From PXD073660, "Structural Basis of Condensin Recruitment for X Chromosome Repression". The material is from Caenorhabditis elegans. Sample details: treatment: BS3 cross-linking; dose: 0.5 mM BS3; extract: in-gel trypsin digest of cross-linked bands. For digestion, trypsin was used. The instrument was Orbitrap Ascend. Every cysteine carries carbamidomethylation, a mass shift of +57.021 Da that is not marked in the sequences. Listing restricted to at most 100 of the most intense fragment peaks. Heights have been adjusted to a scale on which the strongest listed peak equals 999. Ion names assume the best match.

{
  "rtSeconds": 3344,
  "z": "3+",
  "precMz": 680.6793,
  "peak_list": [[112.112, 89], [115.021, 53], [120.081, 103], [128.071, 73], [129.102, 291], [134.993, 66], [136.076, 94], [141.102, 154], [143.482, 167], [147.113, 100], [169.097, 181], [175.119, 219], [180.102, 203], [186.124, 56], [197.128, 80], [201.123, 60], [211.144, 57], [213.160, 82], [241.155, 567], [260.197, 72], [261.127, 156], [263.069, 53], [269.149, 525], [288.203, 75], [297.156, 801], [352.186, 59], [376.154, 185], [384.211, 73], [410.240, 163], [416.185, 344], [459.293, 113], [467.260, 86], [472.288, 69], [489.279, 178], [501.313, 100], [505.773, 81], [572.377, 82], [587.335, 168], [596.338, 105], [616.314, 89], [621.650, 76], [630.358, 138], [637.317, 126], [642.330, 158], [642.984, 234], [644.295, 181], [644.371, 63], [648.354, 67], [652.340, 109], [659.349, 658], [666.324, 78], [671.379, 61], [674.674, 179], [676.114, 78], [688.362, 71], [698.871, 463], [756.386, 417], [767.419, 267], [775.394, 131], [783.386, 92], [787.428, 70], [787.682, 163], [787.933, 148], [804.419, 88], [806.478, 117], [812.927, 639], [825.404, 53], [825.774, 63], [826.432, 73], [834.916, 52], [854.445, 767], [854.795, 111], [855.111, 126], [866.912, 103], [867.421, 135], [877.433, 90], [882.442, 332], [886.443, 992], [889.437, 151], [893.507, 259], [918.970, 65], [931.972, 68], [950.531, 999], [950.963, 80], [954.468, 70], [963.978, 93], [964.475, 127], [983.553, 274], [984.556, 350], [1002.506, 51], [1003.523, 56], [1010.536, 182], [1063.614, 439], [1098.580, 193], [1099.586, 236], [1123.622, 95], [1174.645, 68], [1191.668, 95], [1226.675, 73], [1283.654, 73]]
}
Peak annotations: 112.112: a1; 175.119: y1; 241.155: a2; 269.149: b2; 288.203: y2; 352.186: b3-CH4SO; 376.154: int M(+15.99)LD; 384.211: y6(2+); 416.185: b3; 501.313: y4; 505.773: y8(2+); 630.358: y5; 637.317: b10(2+); 642.330: y10(2+); 644.295: b5; 659.349: prec-CH4SO(3+); 674.674: prec-H2O(3+); 698.871: y11(2+); 756.386: y12(2+); 767.419: y6; 804.419: y13-NH3(2+); 812.927: y13(2+); 854.445: y14-CH4SO(2+); 877.433: y14-H2O(2+); 882.442: y7; 886.443: y14(2+); 918.970: y15-CH4SO(2+); 950.963: y15(2+); 1010.536: y8; 1123.622: y9; 1283.654: y10
Proposed sequence: (+26.02)-IEM(+15.99)LDLCLKDHEVNIR (confidence 0.80) / none of these (confidence 0.20)
Neutral mass: 2039.016 Da